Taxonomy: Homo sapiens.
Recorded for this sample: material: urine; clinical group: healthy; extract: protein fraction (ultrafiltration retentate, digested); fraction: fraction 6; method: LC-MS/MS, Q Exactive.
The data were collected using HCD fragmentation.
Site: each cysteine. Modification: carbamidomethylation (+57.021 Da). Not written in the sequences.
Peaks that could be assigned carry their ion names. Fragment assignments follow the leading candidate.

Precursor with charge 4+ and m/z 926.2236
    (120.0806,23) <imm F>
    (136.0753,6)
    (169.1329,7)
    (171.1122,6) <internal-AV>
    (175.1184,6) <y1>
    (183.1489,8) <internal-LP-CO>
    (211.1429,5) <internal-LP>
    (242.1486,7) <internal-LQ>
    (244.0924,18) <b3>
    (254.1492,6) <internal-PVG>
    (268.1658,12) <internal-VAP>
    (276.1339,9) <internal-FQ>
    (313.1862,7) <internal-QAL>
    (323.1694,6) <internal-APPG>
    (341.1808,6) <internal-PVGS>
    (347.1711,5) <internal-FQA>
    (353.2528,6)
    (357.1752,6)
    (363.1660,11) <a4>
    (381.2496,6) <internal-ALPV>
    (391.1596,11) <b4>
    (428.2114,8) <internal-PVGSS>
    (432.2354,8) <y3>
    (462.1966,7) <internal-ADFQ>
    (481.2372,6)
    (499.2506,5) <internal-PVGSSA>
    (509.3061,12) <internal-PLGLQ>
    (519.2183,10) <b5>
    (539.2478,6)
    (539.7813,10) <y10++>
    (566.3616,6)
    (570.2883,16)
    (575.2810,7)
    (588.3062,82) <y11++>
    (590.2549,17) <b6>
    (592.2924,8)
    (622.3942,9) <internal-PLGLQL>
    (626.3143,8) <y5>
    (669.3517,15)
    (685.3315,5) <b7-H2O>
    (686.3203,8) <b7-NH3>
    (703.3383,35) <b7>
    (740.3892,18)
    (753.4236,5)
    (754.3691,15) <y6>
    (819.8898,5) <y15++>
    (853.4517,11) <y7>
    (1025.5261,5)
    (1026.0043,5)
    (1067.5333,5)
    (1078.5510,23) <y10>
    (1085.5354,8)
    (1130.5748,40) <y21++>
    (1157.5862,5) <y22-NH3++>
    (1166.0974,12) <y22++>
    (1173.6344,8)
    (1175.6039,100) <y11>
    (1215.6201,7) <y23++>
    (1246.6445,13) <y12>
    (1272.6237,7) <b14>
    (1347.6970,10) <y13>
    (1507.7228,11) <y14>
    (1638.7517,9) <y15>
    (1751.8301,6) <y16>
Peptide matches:
* GADFQALPVGSSAAVAPLGLQLMCTAPPGAVQGHWAR, probability 99%
Formula: C164H257N47O47S2 | Precursor error: +1.3 ppm | Intensity explained: 82% | Protein's organism: Homo sapiens | Precursor neutral mass: 3700.865 Da | Residues whose order the peaks leave open: G1-D3, P8-A14, P17-Q21, P28-A30, G33-H34, W35-A36